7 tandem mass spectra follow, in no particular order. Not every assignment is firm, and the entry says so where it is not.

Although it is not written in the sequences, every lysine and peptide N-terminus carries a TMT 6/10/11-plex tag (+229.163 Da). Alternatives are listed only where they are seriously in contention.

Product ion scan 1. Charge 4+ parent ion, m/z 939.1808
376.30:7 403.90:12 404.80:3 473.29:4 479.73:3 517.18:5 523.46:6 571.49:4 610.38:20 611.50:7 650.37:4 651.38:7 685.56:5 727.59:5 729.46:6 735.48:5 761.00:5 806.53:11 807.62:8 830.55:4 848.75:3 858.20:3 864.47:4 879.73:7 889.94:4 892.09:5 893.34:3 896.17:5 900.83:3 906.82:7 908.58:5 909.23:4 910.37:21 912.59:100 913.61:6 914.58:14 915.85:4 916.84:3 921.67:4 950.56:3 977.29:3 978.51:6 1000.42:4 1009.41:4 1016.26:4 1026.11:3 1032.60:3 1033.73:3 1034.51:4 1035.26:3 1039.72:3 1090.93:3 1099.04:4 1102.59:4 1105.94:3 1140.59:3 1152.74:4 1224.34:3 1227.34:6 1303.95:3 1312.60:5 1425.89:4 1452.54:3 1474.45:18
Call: REEENAAAAEEEAGEIS(+79.97)ATGGATS(+79.97)PEPVSFK as its M+1 isotope 35%; or REEENAAAAEEEAGEISATGGAT(+79.97)S(+79.97)PEPVSFK as its M+1 isotope 15%; or REEENAAAAEEEAGEISAT(+79.97)GGATS(+79.97)PEPVSFK as its M+1 isotope 15%; or REEEN(+0.98)AAAAEEEAGEIS(+79.97)ATGGAT(+79.97)SPEPVSFK 10%
Interpreted peaks for the leading candidate:
376.30 7 y1
403.90 12 y5(2+)
404.80 3 ?
473.29 4 ?
479.73 3 ?
517.18 5 ?
523.46 6 y2
571.49 4 ?
610.38 20 y3
611.50 7 y3 13C
650.37 4 ?
651.38 7 ?
685.56 5 ?
727.59 5 ?
729.46 6 ?
735.48 5 ?
761.00 5 ?
806.53 11 y5
807.62 8 ?
830.55 4 ?
848.75 3 ?
858.20 3 ?
864.47 4 ?
879.73 7 ?
889.94 4 ?
892.09 5 ?
893.34 3 ?
896.17 5 ?
900.83 3 ?
906.82 7 ?
908.58 5 b15(2+)
909.23 4 ?
910.37 21 ?
912.59 100 y15(2+)
913.61 6 ?
914.58 14 prec-H3PO4(4+)
915.85 4 ?
916.84 3 ?
921.67 4 ?
950.56 3 ?
977.29 3 ?
978.51 6 ?
1000.42 4 ?
1009.41 4 ?
1016.26 4 ?
1026.11 3 ?
1032.60 3 y7
1033.73 3 ?
1034.51 4 ?
1035.26 3 b18-H3PO4(2+)
1039.72 3 ?
1090.93 3 ?
1099.04 4 ?
1102.59 4 ?
1105.94 3 ?
1140.59 3 ?
1152.74 4 ?
1224.34 3 ?
1227.34 6 ?
1303.95 3 ?
1312.60 5 ?
1425.89 4 ?
1452.54 3 ?
1474.45 18 b26(2+)

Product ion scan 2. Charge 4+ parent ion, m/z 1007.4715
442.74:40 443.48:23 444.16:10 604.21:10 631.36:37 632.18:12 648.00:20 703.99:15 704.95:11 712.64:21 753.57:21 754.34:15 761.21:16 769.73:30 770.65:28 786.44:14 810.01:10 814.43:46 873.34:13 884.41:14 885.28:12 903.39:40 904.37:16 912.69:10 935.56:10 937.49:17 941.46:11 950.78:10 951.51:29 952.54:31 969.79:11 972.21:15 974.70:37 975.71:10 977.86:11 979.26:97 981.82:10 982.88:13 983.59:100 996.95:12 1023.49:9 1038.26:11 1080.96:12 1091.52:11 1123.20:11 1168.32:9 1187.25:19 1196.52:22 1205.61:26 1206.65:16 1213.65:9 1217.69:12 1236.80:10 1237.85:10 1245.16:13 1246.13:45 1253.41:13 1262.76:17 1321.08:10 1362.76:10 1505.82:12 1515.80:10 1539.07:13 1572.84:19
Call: SQQLQHQQSEN(+0.98)GSS(+79.97)ANTSGQDQDTFEPRPSAK 65%; or SQQLQHQQSENGSSANTS(+79.97)GQDQDTFEPRPSAK as its M+1 isotope 5%; or SQQLQHQQSENGSS(+79.97)AN(+0.98)TSGQDQDTFEPRPSAK 5%
Interpreted peaks for the leading candidate:
442.74 40 y6(2+)
443.48 23 ?
444.16 10 ?
604.21 10 b8(2+)
631.36 37 y4
632.18 12 y4 13C
648.00 20 b9(2+)
703.99 15 ?
704.95 11 ?
712.64 21 b10(2+)
753.57 21 ?
754.34 15 ?
761.21 16 ?
769.73 30 b11(2+)
770.65 28 ?
786.44 14 a5
810.01 10 ?
814.43 46 b5
873.34 13 ?
884.41 14 y6
885.28 12 ?
903.39 40 y14(2+)
904.37 16 ?
912.69 10 ?
935.56 10 ?
937.49 17 ?
941.46 11 ?
950.78 10 ?
951.51 29 b6
952.54 31 ?
969.79 11 ?
972.21 15 ?
974.70 37 ?
975.71 10 ?
977.86 11 ?
979.26 97 ?
981.82 10 ?
982.88 13 ?
983.59 100 ?
996.95 12 y16(2+)
1023.49 9 ?
1038.26 11 ?
1080.96 12 ?
1091.52 11 b19-H3PO4(2+)
1123.20 11 ?
1168.32 9 ?
1187.25 19 ?
1196.52 22 ?
1205.61 26 ?
1206.65 16 ?
1213.65 9 ?
1217.69 12 ?
1236.80 10 ?
1237.85 10 y31(3+)
1245.16 13 y21(2+)
1246.13 45 ?
1253.41 13 ?
1262.76 17 ?
1321.08 10 ?
1362.76 10 ?
1505.82 12 ?
1515.80 10 ?
1539.07 13 ?
1572.84 19 ?

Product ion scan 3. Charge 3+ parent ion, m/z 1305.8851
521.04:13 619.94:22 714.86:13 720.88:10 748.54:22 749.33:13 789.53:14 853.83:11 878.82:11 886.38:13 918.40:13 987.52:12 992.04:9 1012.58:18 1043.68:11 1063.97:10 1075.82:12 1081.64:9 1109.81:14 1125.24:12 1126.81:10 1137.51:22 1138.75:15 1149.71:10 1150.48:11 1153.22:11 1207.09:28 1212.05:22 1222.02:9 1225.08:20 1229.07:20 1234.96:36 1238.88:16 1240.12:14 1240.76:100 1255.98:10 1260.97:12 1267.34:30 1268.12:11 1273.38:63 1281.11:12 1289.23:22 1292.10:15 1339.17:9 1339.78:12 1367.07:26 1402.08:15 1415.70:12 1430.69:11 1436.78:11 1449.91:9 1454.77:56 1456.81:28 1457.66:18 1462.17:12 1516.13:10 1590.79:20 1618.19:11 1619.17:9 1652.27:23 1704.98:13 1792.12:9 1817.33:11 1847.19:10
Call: YNLQPYETTDYSNEEQSQRSS(+79.97)S(+79.97)EEQQTQR as its M+1 isotope 15%; or YNLQPYETTDYS(+79.97)NEEQSQRSSS(+79.97)EEQQTQR as its M+1 isotope 15%; or YNLQPYETTDYSNEEQSQRS(+79.97)SS(+79.97)EEQQTQR as its M+1 isotope 10%; or YNLQPYETTDYSNEEQS(+79.97)QRSSS(+79.97)EEQQTQR as its M+1 isotope 10%
The fragments leave the site open.
Interpreted peaks for the leading candidate:
521.04 13 ?
619.94 22 ?
714.86 13 ?
720.88 10 ?
748.54 22 b4 or y11(2+)
749.33 13 ?
789.53 14 y6
853.83 11 ?
878.82 11 ?
886.38 13 ?
918.40 13 y7
987.52 12 y8-H3PO4
992.04 9 ?
1012.58 18 ?
1043.68 11 ?
1063.97 10 ?
1075.82 12 ?
1081.64 9 ?
1109.81 14 ?
1125.24 12 ?
1126.81 10 ?
1137.51 22 b7 or b17-H2O(2+)
1138.75 15 ?
1149.71 10 y18(2+)
1150.48 11 ?
1153.22 11 ?
1207.09 28 ?
1212.05 22 ?
1222.02 9 ?
1225.08 20 ?
1229.07 20 ?
1234.96 36 ?
1238.88 16 b8
1240.12 14 ?
1240.76 100 ?
1255.98 10 ?
1260.97 12 ?
1267.34 30 ?
1268.12 11 ?
1273.38 63 prec-H3PO4(3+)
1281.11 12 ?
1289.23 22 ?
1292.10 15 ?
1339.17 9 y21(2+)
1339.78 12 b9
1367.07 26 ?
1402.08 15 ?
1415.70 12 b21(2+)
1430.69 11 ?
1436.78 11 b10-H2O
1449.91 9 ?
1454.77 56 b10
1456.81 28 ?
1457.66 18 ?
1462.17 12 ?
1516.13 10 ?
1590.79 20 ?
1618.19 11 ?
1619.17 9 ?
1652.27 23 ?
1704.98 13 y27(2+) or b12
1792.12 9 ?
1817.33 11 ?
1847.19 10 ?

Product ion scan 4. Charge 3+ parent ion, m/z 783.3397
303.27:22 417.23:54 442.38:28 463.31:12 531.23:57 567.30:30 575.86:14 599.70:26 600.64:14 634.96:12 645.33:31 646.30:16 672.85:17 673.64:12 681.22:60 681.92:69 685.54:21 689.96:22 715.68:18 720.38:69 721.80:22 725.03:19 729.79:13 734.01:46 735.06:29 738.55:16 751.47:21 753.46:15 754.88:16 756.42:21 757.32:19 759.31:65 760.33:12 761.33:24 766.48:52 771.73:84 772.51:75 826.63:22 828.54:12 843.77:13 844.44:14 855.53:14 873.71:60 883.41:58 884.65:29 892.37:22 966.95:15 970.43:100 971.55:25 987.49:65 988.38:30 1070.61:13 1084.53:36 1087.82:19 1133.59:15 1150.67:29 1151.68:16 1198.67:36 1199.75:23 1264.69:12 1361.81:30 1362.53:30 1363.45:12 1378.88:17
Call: M(+15.99)DNNYSNNYNNNNNNQR 99%
Protein's organism: Drosophila melanogaster
Specificity: one end was not made by the enzyme
Order not fixed by the main ion series: M1-N4
Interpreted peaks:
303.27 22 y2
417.23 54 y3
442.38 28 ?
463.31 12 ?
531.23 57 y4
567.30 30 ?
575.86 14 y9(2+)
599.70 26 b8(2+)
600.64 14 ?
634.96 12 ?
645.33 31 y5
646.30 16 y5 13C
672.85 17 ?
673.64 12 ?
681.22 60 b9(2+)
681.92 69 ?
685.54 21 ?
689.96 22 y11(2+)
715.68 18 ?
720.38 69 b4
721.80 22 ?
725.03 19 ?
729.79 13 ?
734.01 46 ?
735.06 29 ?
738.55 16 b10(2+)
751.47 21 ?
753.46 15 ?
754.88 16 ?
756.42 21 ?
757.32 19 ?
759.31 65 y6
760.33 12 y6 13C
761.33 24 ?
766.48 52 ?
771.73 84 ?
772.51 75 ?
826.63 22 ?
828.54 12 ?
843.77 13 ?
844.44 14 ?
855.53 14 ?
873.71 60 ?
883.41 58 b5
884.65 29 ?
892.37 22 ?
966.95 15 ?
970.43 100 b6
971.55 25 b6 13C
987.49 65 y8
988.38 30 y8 13C
1070.61 13 ?
1084.53 36 b7
1087.82 19 b16(2+)
1133.59 15 ?
1150.67 29 y9
1151.68 16 y9 13C
1198.67 36 b8
1199.75 23 b8 13C
1264.69 12 y10
1361.81 30 ?
1362.53 30 ?
1363.45 12 ?
1378.88 17 ?

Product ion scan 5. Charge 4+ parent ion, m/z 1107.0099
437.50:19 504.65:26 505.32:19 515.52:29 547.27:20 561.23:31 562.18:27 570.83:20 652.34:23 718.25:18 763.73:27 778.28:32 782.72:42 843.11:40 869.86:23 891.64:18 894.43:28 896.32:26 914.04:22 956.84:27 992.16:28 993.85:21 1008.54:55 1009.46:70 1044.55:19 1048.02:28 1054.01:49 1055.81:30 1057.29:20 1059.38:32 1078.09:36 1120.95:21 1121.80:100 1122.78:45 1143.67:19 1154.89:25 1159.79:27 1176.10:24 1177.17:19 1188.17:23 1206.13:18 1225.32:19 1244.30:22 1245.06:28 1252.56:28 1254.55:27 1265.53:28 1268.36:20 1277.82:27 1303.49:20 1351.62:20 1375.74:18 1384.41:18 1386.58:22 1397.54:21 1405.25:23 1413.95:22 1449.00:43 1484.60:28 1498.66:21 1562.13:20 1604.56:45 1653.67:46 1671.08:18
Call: GHIDLQDLPTEIAS(+79.97)PLVDTSGS(+79.97)PSKAS(+79.97)DAEELT(+79.97)PR 15%; or GHIDLQDLPTEIAS(+79.97)PLVDTS(+79.97)GS(+79.97)PSKASDAEELT(+79.97)PR 10%; or GHIDLQDLPTEIAS(+79.97)PLVDTSGS(+79.97)PS(+79.97)KASDAEELT(+79.97)PR 10%; or GHIDLQDLPTEIAS(+79.97)PLVDT(+79.97)SGS(+79.97)PSKASDAEELT(+79.97)PR 5%
The fragments leave the site open.
Interpreted peaks for the leading candidate:
437.50 19 ?
504.65 26 ?
505.32 19 ?
515.52 29 ?
547.27 20 ?
561.23 31 ?
562.18 27 ?
570.83 20 ?
652.34 23 b4
718.25 18 ?
763.73 27 ?
778.28 32 ?
782.72 42 ?
843.11 40 ?
869.86 23 ?
891.64 18 ?
894.43 28 ?
896.32 26 ?
914.04 22 ?
956.84 27 b16-H3PO4(2+)
992.16 28 ?
993.85 21 ?
1008.54 55 b7
1009.46 70 ?
1044.55 19 ?
1048.02 28 ?
1054.01 49 ?
1055.81 30 ?
1057.29 20 ?
1059.38 32 ?
1078.09 36 ?
1120.95 21 ?
1121.80 100 b8
1122.78 45 b8 13C
1143.67 19 ?
1154.89 25 ?
1159.79 27 ?
1176.10 24 ?
1177.17 19 ?
1188.17 23 ?
1206.13 18 ?
1225.32 19 ?
1244.30 22 ?
1245.06 28 ?
1252.56 28 ?
1254.55 27 ?
1265.53 28 y20(2+)
1268.36 20 ?
1277.82 27 ?
1303.49 20 ?
1351.62 20 ?
1375.74 18 ?
1384.41 18 ?
1386.58 22 ?
1397.54 21 y22(2+)
1405.25 23 ?
1413.95 22 ?
1449.00 43 b11
1484.60 28 ?
1498.66 21 ?
1562.13 20 b12
1604.56 45 y26(2+)
1653.67 46 ?
1671.08 18 ?

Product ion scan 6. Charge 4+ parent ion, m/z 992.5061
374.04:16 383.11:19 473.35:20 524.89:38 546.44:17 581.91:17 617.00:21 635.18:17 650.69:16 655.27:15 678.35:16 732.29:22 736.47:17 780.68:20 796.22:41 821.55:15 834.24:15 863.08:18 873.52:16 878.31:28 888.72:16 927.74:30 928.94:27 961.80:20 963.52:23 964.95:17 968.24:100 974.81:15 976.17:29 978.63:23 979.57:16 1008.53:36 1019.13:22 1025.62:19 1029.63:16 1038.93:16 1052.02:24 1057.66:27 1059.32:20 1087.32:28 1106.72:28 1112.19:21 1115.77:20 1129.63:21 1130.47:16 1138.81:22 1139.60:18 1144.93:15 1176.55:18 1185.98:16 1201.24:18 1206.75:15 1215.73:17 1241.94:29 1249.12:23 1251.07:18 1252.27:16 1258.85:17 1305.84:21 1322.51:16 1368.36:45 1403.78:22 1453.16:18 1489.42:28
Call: unassigned

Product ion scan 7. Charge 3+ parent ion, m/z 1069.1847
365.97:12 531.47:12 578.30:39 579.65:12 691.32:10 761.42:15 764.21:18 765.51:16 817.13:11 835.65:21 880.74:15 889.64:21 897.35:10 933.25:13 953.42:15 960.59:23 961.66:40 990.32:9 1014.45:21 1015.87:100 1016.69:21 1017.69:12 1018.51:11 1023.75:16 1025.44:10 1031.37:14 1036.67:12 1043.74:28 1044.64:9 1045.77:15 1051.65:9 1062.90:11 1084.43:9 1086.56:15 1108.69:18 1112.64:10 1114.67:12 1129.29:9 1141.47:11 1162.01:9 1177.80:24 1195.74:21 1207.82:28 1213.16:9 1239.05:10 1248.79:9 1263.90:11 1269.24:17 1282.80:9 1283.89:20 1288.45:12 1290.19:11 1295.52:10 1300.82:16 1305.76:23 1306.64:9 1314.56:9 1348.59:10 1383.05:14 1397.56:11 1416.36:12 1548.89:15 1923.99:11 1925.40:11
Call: DSVTEGAATPFSQESSVSSGSEASVSDK as its M+1 isotope 65%; or DSVTEGAATPFSQ(+0.98)ESSVSSGSEASVSDK 35%
The 1 Da shift has two readings: isotope or deamidation.
Protein's organism: Drosophila melanogaster
Interpreted peaks for the leading candidate:
365.97 12 ?
531.47 12 b3
578.30 39 y3
579.65 12 ?
691.32 10 ?
761.42 15 b5
764.21 18 ?
765.51 16 ?
817.13 11 ?
835.65 21 y6
880.74 15 ?
889.64 21 b7
897.35 10 ?
933.25 13 ?
953.42 15 ?
960.59 23 b8
961.66 40 b17(2+)
990.32 9 ?
1014.45 21 ?
1015.87 100 ?
1016.69 21 ?
1017.69 12 ?
1018.51 11 ?
1023.75 16 ?
1025.44 10 ?
1031.37 14 ?
1036.67 12 ?
1043.74 28 b9-H2O
1044.64 9 b9-H2O 13C
1045.77 15 ?
1051.65 9 y8
1062.90 11 ?
1084.43 9 ?
1086.56 15 ?
1108.69 18 y9
1112.64 10 ?
1114.67 12 ?
1129.29 9 ?
1141.47 11 ?
1162.01 9 ?
1177.80 24 ?
1195.74 21 y10
1207.82 28 ?
1213.16 9 ?
1239.05 10 ?
1248.79 9 ?
1263.90 11 ?
1269.24 17 ?
1282.80 9 y11
1283.89 20 ?
1288.45 12 ?
1290.19 11 ?
1295.52 10 ?
1300.82 16 ?
1305.76 23 b11
1306.64 9 b11 13C
1314.56 9 b25(2+)
1348.59 10 ?
1383.05 14 ?
1397.56 11 ?
1416.36 12 ?
1548.89 15 ?
1923.99 11 ?
1925.40 11 ?

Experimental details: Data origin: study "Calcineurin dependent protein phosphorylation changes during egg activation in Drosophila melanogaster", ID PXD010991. Organism: Drosophila melanogaster. Recorded for this sample: material: mature oocytes and activated unfertilized eggs (mixed in TMT set); extract: global proteome (high-pH reversed-phase fractions combined); mixed conditions: control and calcineurin-perturbed germline, oocyte and activated egg. Protein cleavage by trypsin. MS instrument: Orbitrap Fusion. Expect fragment mass errors of up to 0.5 m/z.